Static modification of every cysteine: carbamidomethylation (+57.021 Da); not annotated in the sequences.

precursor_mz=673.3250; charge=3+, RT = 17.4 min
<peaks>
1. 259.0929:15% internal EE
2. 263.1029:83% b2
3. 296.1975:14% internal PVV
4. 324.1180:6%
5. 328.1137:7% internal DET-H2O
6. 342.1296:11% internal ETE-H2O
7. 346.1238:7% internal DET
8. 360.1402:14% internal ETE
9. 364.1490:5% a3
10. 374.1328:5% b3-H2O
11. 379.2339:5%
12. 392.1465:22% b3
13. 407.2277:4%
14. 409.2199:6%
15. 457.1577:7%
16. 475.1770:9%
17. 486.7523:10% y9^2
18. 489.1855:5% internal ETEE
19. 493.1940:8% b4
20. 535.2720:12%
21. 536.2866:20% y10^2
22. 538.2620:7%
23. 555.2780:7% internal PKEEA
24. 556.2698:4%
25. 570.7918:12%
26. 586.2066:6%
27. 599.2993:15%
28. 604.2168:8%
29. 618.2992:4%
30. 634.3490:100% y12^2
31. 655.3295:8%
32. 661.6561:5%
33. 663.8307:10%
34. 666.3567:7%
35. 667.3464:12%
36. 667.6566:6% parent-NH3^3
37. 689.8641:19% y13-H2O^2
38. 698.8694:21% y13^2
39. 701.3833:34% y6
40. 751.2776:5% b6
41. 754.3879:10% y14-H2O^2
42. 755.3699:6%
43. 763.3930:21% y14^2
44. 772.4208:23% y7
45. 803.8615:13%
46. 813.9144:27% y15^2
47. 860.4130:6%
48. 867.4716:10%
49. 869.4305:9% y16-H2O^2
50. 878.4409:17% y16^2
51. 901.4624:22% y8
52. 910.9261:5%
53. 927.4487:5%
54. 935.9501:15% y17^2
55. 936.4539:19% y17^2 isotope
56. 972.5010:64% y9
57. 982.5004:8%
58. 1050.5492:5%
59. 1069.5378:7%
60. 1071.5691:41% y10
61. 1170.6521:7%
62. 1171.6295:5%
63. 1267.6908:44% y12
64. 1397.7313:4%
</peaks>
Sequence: FDETEEPVVAEAPKEEAK
Certainty: very high, 99%
Modified residues: none
Molecular formula: C88H136N20O34
Theoretical neutral mass: 2016.9528 Da
Organism: Myxococcus xanthus
Order taken from the database: P7-V8, P13-K18

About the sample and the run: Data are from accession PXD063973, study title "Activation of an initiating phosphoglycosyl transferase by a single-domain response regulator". The sample originates from Myxococcus xanthus DK 1622. Experimental condition: strain: DK1622 background; material: cells. The digest was prepared with trypsin. Mass spectrometer Orbitrap Exploris 480, fragmentation HCD.